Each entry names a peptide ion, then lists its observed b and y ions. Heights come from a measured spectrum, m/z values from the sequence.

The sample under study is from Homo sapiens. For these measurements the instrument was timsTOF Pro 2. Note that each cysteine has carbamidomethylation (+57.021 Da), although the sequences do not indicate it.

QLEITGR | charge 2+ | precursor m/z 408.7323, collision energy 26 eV
#1 232.140 (14%) [y2]
#2 242.150 (6%) [b2]
#3 333.188 (69%) [y3]
#4 371.193 (12%) [b3]
#5 446.272 (62%) [y4]
#6 575.315 (100%) [y5]
#7 642.346 (8%) [b6]
#8 688.399 (45%) [y6]

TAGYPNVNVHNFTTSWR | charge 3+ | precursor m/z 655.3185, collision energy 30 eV
#1 393.177 (41%) [b4]
#2 448.230 (47%) [y3]
#3 574.286 (36%) [y9^2]
#4 584.281 (28%) [b11^2]
#5 631.307 (15%) [y10^2]
#6 650.326 (17%) [y5]
#7 786.389 (100%) [y13^2]
#8 797.394 (42%) [y6]
#9 817.384 (30%) [b8]
#10 896.432 (96%) [y15^2]
#11 911.437 (43%) [y7]
#12 931.950 (38%) [y16^2]
#13 1048.496 (47%) [y8]

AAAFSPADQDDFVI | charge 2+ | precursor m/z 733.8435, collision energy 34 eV
#1 448.219 (100%) [b5]
#2 616.309 (36%) [b7]
#3 731.336 (53%) [b8]
#4 736.351 (10%) [y6]
#5 851.378 (21%) [y7]
#6 859.394 (24%) [b9]
#7 974.421 (44%) [b10]
#8 1019.468 (24%) [y9]
#9 1089.448 (20%) [b11]
#10 1106.500 (24%) [y10]
#11 1236.517 (50%) [b12]
#12 1335.585 (21%) [b13]

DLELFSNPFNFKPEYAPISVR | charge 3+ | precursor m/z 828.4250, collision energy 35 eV
#1 229.118 (23%) [b2]
#2 358.161 (44%) [b3]
#3 471.245 (42%) [b4]
#4 516.280 (59%) [y9^2]
#5 571.356 (34%) [y5]
#6 580.327 (56%) [y10^2]
#7 618.313 (29%) [b5]
#8 710.883 (39%) [y12^2]
#9 805.457 (33%) [y7]
#10 832.943 (62%) [y14^2]
#11 889.965 (50%) [y15^2]
#12 916.441 (58%) [b8]
#13 933.481 (51%) [y16^2]
#14 934.499 (29%) [y8]
#15 956.959 (56%) [b16^2]
#16 1005.486 (63%) [b17^2]
#17 1007.015 (47%) [y17^2]
#18 1031.552 (100%) [y9]
#19 1063.510 (24%) [b9]
#20 1063.557 (26%) [y18^2]
#21 1128.078 (37%) [y19^2]
#22 1177.552 (44%) [b10]

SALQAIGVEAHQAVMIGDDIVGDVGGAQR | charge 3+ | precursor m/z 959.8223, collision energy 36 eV
#1 374.215 (27%) [y3]
#2 400.219 (32%) [b4]
#3 431.236 (32%) [y4]
#4 471.256 (23%) [b5]
#5 488.258 (22%) [y5]
#6 584.340 (48%) [b6]
#7 587.326 (11%) [y6]
#8 629.805 (37%) [y13^2]
#9 638.836 (51%) [b13^2]
#10 686.347 (53%) [y14^2]
#11 688.370 (45%) [b14^2]
#12 702.353 (13%) [y7]
#13 740.430 (18%) [b8]
#14 751.867 (44%) [y15^2]
#15 753.890 (51%) [b15^2]
#16 759.374 (55%) [y8]
#17 801.401 (27%) [y16^2]
#18 810.432 (24%) [b16^2]
#19 858.443 (100%) [y9]
#20 900.949 (35%) [y18^2]
#21 953.970 (25%) [b19^2]
#22 969.479 (6%) [y19^2]
#23 971.527 (21%) [y10]
#24 1004.997 (14%) [y20^2]
#25 1010.512 (47%) [b20^2]
#26 1060.046 (34%) [b21^2]
#27 1069.518 (29%) [y21^2]
#28 1086.554 (27%) [y11]
#29 1088.557 (32%) [b22^2]
#30 1146.070 (12%) [b23^2]
#31 1147.563 (27%) [y23^2]
#32 1195.605 (24%) [b24^2]
#33 1201.581 (11%) [y12]
#34 1204.105 (24%) [y24^2]
#35 1224.115 (13%) [b25^2]
#36 1239.624 (33%) [y25^2]
#37 1258.602 (21%) [y13]
#38 1276.664 (11%) [b13]
#39 1303.653 (32%) [y26^2]
#40 1352.174 (16%) [b28^2]
#41 1375.733 (12%) [b14]

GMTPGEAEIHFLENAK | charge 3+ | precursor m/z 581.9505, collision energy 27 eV
#1 290.117 (21%) [b3]
#2 332.193 (19%) [y3]
#3 429.727 (17%) [y7^2]
#4 486.269 (17%) [y8^2]
#5 574.320 (16%) [y5]
#6 586.309 (8%) [y10^2]
#7 650.830 (33%) [y11^2]
#8 679.341 (42%) [y12^2]
#9 706.829 (20%) [b13^2]
#10 721.388 (12%) [y6]
#11 727.867 (100%) [y13^2]
#12 773.313 (19%) [b8]
#13 778.391 (36%) [y14^2]
#14 858.447 (31%) [y7]
#15 971.531 (7%) [y8]
#16 1171.611 (3%) [y10]
#17 1357.675 (8%) [y12]

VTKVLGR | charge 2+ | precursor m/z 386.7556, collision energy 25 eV
#1 201.123 (13%) [b2]
#2 232.140 (6%) [y2]
#3 345.224 (22%) [y3]
#4 428.287 (16%) [b4]
#5 444.293 (69%) [y4]
#6 541.371 (11%) [b5]
#7 572.388 (100%) [y5]
#8 673.436 (33%) [y6]

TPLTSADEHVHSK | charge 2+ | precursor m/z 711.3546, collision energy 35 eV
#1 312.192 (91%) [b3]
#2 371.204 (13%) [y3]
#3 413.239 (84%) [b4]
#4 470.272 (93%) [y4]
#5 500.271 (69%) [b5]
#6 571.309 (80%) [b6]
#7 607.331 (100%) [y5]
#8 686.336 (64%) [b7]
#9 736.374 (47%) [y6]
#10 815.378 (84%) [b8]
#11 851.401 (33%) [y7]
#12 922.438 (13%) [y8]
#13 952.437 (57%) [b9]
#14 1009.470 (15%) [y9]
#15 1051.505 (67%) [b10]
#16 1110.517 (85%) [y10]
#17 1188.564 (13%) [b11]
#18 1223.601 (81%) [y11]
#19 1275.596 (53%) [b12]

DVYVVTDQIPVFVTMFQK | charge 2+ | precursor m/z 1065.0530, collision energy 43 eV
#1 275.171 (28%) [y2]
#2 378.166 (73%) [b3]
#3 422.240 (59%) [y3]
#4 477.234 (79%) [b4]
#5 576.303 (70%) [b5]
#6 654.328 (48%) [y5]
#7 677.350 (63%) [b6]
#8 753.396 (51%) [y6]
#9 792.377 (56%) [b7]
#10 900.465 (22%) [y7]
#11 920.436 (20%) [b8]
#12 1033.520 (10%) [b9]
#13 1096.586 (100%) [y9]
#14 1209.670 (48%) [y10]
#15 1229.641 (34%) [b11]
#16 1337.729 (31%) [y11]
#17 1376.710 (32%) [b12]
#18 1452.755 (70%) [y12]
#19 1553.803 (23%) [y13]

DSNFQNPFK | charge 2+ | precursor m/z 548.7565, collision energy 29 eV
#1 294.181 (47%) [y2]
#2 391.234 (99%) [y3]
#3 464.178 (62%) [b4]
#4 505.277 (98%) [y4]
#5 592.236 (63%) [b5]
#6 633.336 (100%) [y5]
#7 706.279 (95%) [b6]
#8 780.404 (60%) [y6]
#9 894.447 (62%) [y7]